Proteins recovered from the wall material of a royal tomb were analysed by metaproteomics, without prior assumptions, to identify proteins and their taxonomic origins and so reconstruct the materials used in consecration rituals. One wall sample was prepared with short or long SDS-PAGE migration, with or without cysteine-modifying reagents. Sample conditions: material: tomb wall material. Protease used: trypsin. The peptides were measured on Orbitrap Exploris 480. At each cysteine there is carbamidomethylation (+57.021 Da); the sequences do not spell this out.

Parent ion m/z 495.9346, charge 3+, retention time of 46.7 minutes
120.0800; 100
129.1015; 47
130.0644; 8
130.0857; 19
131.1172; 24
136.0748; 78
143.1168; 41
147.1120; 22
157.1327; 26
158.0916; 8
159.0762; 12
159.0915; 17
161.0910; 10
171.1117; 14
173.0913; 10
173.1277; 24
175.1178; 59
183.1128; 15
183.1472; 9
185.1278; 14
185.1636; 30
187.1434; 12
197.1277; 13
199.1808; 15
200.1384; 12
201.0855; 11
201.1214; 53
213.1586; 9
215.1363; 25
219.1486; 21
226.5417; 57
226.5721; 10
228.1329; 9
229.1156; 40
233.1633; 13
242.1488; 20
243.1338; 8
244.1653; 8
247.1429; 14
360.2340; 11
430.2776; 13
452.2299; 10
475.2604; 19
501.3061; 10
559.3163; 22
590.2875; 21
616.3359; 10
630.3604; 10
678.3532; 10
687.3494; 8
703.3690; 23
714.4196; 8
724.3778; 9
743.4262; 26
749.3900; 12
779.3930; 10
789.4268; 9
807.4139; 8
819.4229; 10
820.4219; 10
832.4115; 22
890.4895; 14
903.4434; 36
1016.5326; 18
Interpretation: IQVEIAEIDDRGK
Certainty: very strong, 99%
PTMs: none; Molecular formula: C63H108N18O23; Calculated monoisotopic mass: 1484.7835 Da; Share of listed intensity explained: 21%; Bond coverage: 9 of 12; Stretches of unproven order: I1-Q2, V3-E4, R11-G12
Interpreted peaks: y1-H2O = 129.10, y1-NH3 = 130.09, y1 = 147.11, b2 = 242.15, y3 = 360.23, y8++ = 452.23, y4 = 475.26, y5 = 590.29, y6 = 703.37, y7 = 832.41, y8 = 903.44, y9 = 1016.53